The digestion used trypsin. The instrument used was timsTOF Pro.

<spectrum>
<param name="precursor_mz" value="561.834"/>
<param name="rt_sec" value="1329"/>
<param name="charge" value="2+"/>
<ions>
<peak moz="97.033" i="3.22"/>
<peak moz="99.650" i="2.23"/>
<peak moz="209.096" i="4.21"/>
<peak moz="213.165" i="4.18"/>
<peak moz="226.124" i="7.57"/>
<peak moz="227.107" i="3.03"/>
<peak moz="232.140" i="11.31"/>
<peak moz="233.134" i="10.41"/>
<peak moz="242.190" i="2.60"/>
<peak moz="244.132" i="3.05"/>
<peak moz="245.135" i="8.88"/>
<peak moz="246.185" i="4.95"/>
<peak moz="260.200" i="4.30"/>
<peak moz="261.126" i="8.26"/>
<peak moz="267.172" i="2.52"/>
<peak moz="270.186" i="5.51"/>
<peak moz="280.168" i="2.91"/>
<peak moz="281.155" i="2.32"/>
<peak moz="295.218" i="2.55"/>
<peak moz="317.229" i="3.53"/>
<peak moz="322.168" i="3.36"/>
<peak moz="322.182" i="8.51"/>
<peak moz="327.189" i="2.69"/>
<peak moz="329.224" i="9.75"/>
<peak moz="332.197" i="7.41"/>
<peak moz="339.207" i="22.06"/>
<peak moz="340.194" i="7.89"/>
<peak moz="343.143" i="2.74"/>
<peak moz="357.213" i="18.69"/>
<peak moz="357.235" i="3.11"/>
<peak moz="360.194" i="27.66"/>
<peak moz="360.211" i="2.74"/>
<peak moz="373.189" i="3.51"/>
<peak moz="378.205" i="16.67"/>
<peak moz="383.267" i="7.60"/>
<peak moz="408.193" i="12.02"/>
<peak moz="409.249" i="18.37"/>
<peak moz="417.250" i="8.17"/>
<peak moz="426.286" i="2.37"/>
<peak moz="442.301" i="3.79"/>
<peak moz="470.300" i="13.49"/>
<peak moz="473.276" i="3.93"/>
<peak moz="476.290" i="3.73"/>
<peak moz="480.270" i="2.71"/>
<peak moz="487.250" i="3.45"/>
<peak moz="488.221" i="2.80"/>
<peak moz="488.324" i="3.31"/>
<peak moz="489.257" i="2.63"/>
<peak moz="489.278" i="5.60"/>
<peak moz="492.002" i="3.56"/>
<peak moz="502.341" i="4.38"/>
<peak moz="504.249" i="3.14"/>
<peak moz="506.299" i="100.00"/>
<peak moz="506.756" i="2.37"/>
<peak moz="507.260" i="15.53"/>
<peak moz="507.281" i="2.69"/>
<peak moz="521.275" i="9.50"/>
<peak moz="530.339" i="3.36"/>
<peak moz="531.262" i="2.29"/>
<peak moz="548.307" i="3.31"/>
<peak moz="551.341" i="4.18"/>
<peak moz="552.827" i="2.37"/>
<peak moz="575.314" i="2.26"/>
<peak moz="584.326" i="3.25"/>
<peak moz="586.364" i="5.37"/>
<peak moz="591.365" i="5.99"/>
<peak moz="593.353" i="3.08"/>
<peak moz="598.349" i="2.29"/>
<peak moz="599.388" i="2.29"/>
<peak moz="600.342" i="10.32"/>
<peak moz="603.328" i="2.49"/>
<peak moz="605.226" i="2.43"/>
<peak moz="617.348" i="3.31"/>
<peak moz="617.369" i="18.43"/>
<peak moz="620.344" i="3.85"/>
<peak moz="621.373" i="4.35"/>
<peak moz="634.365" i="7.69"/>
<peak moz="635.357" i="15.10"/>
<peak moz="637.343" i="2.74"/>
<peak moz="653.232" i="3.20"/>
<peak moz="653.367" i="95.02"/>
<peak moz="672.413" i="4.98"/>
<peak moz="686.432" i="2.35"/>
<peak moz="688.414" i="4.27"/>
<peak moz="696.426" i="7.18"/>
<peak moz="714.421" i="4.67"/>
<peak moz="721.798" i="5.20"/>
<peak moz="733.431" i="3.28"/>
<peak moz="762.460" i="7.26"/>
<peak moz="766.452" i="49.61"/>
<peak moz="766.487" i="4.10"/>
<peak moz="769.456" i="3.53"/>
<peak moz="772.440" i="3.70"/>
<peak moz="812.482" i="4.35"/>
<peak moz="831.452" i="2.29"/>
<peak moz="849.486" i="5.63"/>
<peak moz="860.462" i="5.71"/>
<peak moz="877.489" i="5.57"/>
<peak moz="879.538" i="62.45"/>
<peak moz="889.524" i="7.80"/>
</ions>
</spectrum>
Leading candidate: DKLIFPYVK - 0.99
Modifications: none; Matched intensity: 65%; Bond coverage: 6 of 8; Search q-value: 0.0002; Measured neutral mass: 1121.653 Da
Assigned peaks: 506.299 [y4]; 653.367 [y5]; 879.538 [y7]; 766.452 [y6]; 360.194 [int(PYV)]; 339.207 [b3-H2O]; 357.213 [b3]; 617.369 [b5]; 409.249 [y3]; 507.260 [int(FPYV)]; 470.300 [b4]; 408.193 [int(FPY)]; 600.342 [b5-NH3]; 329.224 [a3]; 521.275 [int(IFPY)]; 261.126 [int(PY)]; 340.194 [b3-NH3]; 226.124 [b2-H2O]; 860.462 [b7-NH3]; 849.486 [a7]; 489.278 [y4-NH3]; 877.489 [b7]; 246.185 [y2]; 714.421 [b6]; 502.341 [int(KLIF)]; 442.301 [a4]; 244.132 [b2]; 227.107 [b2-NH3]; 480.270 [b8-NH3++]; 327.189 [y5++]; 242.190 [int(KL)]; 552.827 [p-H2O++]; 686.432 [a6]